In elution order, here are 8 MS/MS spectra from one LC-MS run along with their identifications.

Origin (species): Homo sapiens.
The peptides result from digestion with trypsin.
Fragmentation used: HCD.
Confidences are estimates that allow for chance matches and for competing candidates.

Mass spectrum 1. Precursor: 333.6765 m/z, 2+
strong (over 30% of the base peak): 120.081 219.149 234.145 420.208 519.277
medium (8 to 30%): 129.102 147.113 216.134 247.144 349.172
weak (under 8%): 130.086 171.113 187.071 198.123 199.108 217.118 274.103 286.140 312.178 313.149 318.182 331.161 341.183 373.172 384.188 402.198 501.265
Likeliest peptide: FVADSK (high, 99%)
PTMs: none
Precursor error: +0.0 ppm
Backbone bonds with an ion: 5 of 5
From protein: Platelet-activating factor acetylhydrolase IB subunit alpha1 (PAFAH1B3, Q15102)
Species: Homo sapiens
Peak labels:
immonium F	120.081
y1-18	129.102
y1-17	130.086
y1	147.113
VA internal	171.113
AD internal	187.071
y2-18	216.134
y2-17	217.118
a2	219.149
y2	234.145
b2	247.144
ADS internal	274.103
VAD internal	286.140
b3	318.182
y3-18	331.161
y3	349.172
VADS internal	373.172
y4-18	402.198
y4	420.208
y5-18	501.265
y5	519.277

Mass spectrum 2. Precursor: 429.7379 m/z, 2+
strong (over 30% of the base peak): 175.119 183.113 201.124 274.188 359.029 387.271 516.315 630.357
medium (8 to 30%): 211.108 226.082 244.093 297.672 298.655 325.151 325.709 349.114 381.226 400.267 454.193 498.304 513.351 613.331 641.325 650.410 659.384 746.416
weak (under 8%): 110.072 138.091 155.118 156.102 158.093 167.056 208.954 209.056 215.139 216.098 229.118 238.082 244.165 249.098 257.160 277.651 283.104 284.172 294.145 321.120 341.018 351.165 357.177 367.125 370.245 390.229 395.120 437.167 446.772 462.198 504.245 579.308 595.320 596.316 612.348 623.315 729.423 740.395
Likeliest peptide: Q[Deamidated]VNELVR (high, 99%)
PTMs: deamidation on Q1
Precursor error: +0.7 ppm
Backbone bonds with an ion: 6 of 6
From protein: Platelet-activating factor acetylhydrolase IB subunit alpha1 (PAFAH1B3, Q15102)
Species: Homo sapiens
Peak labels:
y1-17	158.093
y1	175.119
a2	201.124
b2-18	211.108
NE-28 internal	216.098
NE-18 internal	226.082
b2	229.118
NE internal	244.093
y2-17	257.160
y2	274.188
b3-18	325.151
NEL internal	357.177
y3-17	370.245
y3	387.271
b4-18	454.193
y4-18	498.304
y4	516.315
y5-18	612.348
y5-17	613.331
y5	630.357
y6	729.423

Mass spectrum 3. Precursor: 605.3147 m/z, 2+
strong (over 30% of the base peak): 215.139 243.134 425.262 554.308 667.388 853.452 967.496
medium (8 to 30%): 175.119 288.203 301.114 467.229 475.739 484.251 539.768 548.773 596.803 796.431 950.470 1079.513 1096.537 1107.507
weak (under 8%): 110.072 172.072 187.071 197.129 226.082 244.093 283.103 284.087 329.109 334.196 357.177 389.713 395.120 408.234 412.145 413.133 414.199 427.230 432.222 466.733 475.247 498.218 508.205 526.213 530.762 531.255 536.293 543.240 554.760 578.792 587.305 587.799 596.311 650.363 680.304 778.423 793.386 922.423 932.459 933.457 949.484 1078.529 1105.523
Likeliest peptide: LENGELEHIR (high, 99%)
PTMs: none
Precursor error: -0.1 ppm
Backbone bonds with an ion: 9 of 9
From protein: Platelet-activating factor acetylhydrolase IB subunit alpha1 (PAFAH1B3, Q15102)
Species: Homo sapiens
Peak labels:
immonium H	110.072
NG internal	172.072
y1	175.119
GE internal	187.071
a2	215.139
EN-18 internal	226.082
b2	243.134
EN internal	244.093
ENG-18 internal	283.103
y2	288.203
ENG internal	301.114
y5(2+)	334.196
b3	357.177
y6-18(2+)	389.713
y3-17	408.234
b4	414.199
y3	425.262
y7(2+)	427.230
y8-18(2+)	475.247
y8-17(2+)	475.739
y8(2+)	484.251
b5-17	526.213
y4-18	536.293
y9-18(2+)	539.768
b5	543.240
y9(2+)	548.773
y4	554.308
prec-18(2+)	596.311
prec-17(2+)	596.803
y5-17	650.363
y5	667.388
y6-18	778.423
y6	796.431
y7	853.452
b8	922.423
y8-18	949.484
y8-17	950.470
y8	967.496
y9-18	1078.529
y9-17	1079.513
y9	1096.537

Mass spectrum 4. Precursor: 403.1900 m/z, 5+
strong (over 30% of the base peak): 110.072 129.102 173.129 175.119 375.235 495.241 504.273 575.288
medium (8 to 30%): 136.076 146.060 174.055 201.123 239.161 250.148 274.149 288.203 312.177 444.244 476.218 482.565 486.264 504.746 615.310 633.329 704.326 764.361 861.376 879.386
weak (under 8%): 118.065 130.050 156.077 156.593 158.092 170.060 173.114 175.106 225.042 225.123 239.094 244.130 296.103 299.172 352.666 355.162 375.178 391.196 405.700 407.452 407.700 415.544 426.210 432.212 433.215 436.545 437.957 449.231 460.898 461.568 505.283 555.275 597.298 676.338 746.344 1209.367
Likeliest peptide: [Carbamyl]-FEEAERSLKDMEESIR (fairly high, 90%)
PTMs: carbamylation on the N-terminus
Precursor error: -9.0 ppm
Backbone bonds with an ion: 6 of 15
From protein: Glucosidase 2 subunit beta (PRKCSH, P14314)
Species: Homo sapiens
Peak labels:
y1-17	158.092
y1	175.119
y4-17(2+)	244.130
y2	288.203
y3	375.235
SLKD internal	444.244
y4-18	486.264
y8-18(2+)	495.241
y4	504.273
y5-18	615.310
y6-18	746.344
y6	764.361
y7-18	861.376
y7	879.386

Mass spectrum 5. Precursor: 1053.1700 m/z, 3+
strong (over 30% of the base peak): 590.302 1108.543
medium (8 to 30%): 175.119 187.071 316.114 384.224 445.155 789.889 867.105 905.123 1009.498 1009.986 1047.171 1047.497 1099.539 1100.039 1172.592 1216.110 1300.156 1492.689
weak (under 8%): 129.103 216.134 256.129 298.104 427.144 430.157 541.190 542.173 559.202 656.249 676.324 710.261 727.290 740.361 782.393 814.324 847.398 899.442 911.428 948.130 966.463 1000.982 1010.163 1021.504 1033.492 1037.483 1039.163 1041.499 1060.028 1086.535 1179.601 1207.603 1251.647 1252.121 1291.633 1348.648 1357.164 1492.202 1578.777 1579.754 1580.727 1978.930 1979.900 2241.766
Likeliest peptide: [Acetyl]-SGEENPASKPTPVQDVQGDGRWMSLHHR (high, 99%)
PTMs: acetylation on the N-terminus
Precursor error: +2.7 ppm
Backbone bonds with an ion: 18 of 27
From protein: Platelet-activating factor acetylhydrolase IB subunit alpha1 (PAFAH1B3, Q15102)
Species: Homo sapiens
Peak labels:
y1	175.119
b2	187.071
SK internal	216.134
PAS internal	256.129
b3-18	298.104
b3	316.114
PASK internal	384.224
b4-18	427.144
GEEN internal	430.157
b4	445.155
b5-18	541.190
b5-17	542.173
b5	559.202
y9(2+)	590.302
b6	656.249
y11(2+)	676.324
b7-17	710.261
b7	727.290
y12(2+)	740.361
y13(2+)	789.889
b8	814.324
y14(2+)	847.398
y15(2+)	911.428
y25(3+)	948.130
y7	966.463
y17-17(2+)	1000.982
y17(2+)	1009.498
prec-18(3+)	1047.171
prec-17(3+)	1047.497
y18(2+)	1060.028
y19-18(2+)	1099.539
y19-17(2+)	1100.039
y19(2+)	1108.543
y20(2+)	1172.592
y9	1179.601
y21-17(2+)	1207.603
y21(2+)	1216.110
y22(2+)	1251.647
y23-17(2+)	1291.633
y23(2+)	1300.156
y24-17(2+)	1348.648
y24(2+)	1357.164
b27(2+)	1492.202
y13	1578.777
b15	1579.754
b19	1978.930

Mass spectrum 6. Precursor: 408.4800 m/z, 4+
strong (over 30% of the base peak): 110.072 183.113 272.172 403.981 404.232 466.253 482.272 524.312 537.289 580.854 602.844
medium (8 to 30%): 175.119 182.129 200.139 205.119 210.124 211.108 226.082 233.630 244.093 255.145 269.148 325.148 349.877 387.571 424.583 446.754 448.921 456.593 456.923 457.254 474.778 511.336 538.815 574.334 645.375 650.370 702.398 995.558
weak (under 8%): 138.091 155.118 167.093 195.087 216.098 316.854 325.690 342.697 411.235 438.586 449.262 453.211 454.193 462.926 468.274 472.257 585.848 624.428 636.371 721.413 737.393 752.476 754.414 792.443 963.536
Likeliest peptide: QVNELVRAALAGHPR (fairly high, 90%)
PTMs: none
Precursor error: -9.4 ppm
Backbone bonds with an ion: 13 of 14
From protein: Platelet-activating factor acetylhydrolase IB subunit alpha1 (PAFAH1B3, Q15102)
Species: Homo sapiens
Peak labels:
immonium H	110.072
GH-28 internal	167.093
y1	175.119
GH internal	195.087
a2	200.139
y3(2+)	205.119
b2-18	210.124
b2-17	211.108
NE-28 internal	216.098
NE-18 internal	226.082
y4(2+)	233.630
NE internal	244.093
y2-17	255.145
y5(2+)	269.148
y2	272.172
y9(3+)	316.854
b3-17	325.148
y6(2+)	325.690
y10(3+)	349.877
y11(3+)	387.571
prec-18(4+)	403.981
prec-17(4+)	404.232
b7-18(2+)	411.235
b8-18(2+)	446.754
b4-18	453.211
b4-17	454.193
y4	466.253
y9(2+)	474.778
b9-18(2+)	482.272
y10(2+)	524.312
y5	537.289
b10-18(2+)	538.815
b11-18(2+)	574.334
y11(2+)	580.854
b12-18(2+)	602.844
y12-18(2+)	636.371
y12(2+)	645.375
y6	650.370
y13(2+)	702.398
y7	721.413
y8	792.443
b9-18	963.536

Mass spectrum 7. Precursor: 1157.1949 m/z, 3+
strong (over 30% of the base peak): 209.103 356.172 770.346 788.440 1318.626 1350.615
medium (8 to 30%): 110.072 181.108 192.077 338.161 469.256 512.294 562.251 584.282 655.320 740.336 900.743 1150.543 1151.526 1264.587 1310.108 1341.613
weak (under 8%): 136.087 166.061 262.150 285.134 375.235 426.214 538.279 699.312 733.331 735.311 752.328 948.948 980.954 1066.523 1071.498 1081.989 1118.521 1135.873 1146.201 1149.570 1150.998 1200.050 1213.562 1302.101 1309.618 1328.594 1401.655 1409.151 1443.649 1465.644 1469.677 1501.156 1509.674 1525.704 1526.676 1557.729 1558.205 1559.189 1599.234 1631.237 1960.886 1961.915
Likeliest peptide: AHFLDADPGFVHSDGTISHHDM[Oxidation]YDYLHLSR (high, 99%)
PTMs: oxidation on M22
Precursor error: +1.3 ppm
Backbone bonds with an ion: 18 of 29
From protein: Platelet-activating factor acetylhydrolase IB subunit alpha1 (PAFAH1B3, Q15102)
Species: Homo sapiens
Peak labels:
immonium H	110.072
a2	181.108
b2	209.103
y2	262.150
HF internal	285.134
b3-18	338.161
b3	356.172
y3	375.235
b4	469.256
y4	512.294
PGFVH internal	538.279
b5	584.282
b6	655.320
y11(2+)	733.331
b7-18	752.328
b7	770.346
y6	788.440
y16-64(2+)	948.948
y16(2+)	980.954
y8	1066.523
b10	1071.498
y18(2+)	1081.989
y9-64	1149.570
prec-17(3+)	1151.526
y20(2+)	1200.050
y9	1213.562
y21-18(2+)	1264.587
y22(2+)	1302.101
y10	1328.594
y23-18(2+)	1341.613
y23(2+)	1350.615
y11-64	1401.655
y25(2+)	1443.649
y11	1465.644
y26(2+)	1501.156
b14	1509.674
y28-64(2+)	1599.234
y28(2+)	1631.237
y16	1960.886

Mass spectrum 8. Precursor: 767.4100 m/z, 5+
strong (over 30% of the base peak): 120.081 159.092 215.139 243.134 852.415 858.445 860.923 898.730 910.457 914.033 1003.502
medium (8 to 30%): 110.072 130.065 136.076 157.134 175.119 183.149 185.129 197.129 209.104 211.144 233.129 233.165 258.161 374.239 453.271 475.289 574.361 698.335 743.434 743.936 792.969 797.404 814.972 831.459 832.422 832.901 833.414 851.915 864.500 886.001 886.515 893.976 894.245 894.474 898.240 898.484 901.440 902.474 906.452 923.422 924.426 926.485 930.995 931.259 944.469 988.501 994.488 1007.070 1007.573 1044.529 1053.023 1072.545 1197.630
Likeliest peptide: LENGELEHIRPKIVVVWVGTNNHGHTAEQVTGGIK via the M+1 peak (fairly high, 90%)
PTMs: none
Backbone bonds with an ion: 12 of 34
From protein: Platelet-activating factor acetylhydrolase IB subunit alpha1 (PAFAH1B3, Q15102)
Species: Homo sapiens
Peak labels:
immonium H	110.072
immonium W	159.092
a2	215.139
b2	243.134
y4	374.239
y5	475.289
y6	574.361
b14(2+)	814.972
y8	831.459
y16(2+)	832.422
y17-18(2+)	851.915
y17-17(2+)	852.415
y17(2+)	860.923
b15(2+)	864.500
y18-18(2+)	901.440
y18(2+)	910.457
b16(2+)	914.033
y19-18(2+)	994.488
y19(2+)	1003.502
b17(2+)	1007.070
b17(2+) isotope	1007.573
y20-17(2+)	1044.529
y20(2+)	1053.023
y12	1197.630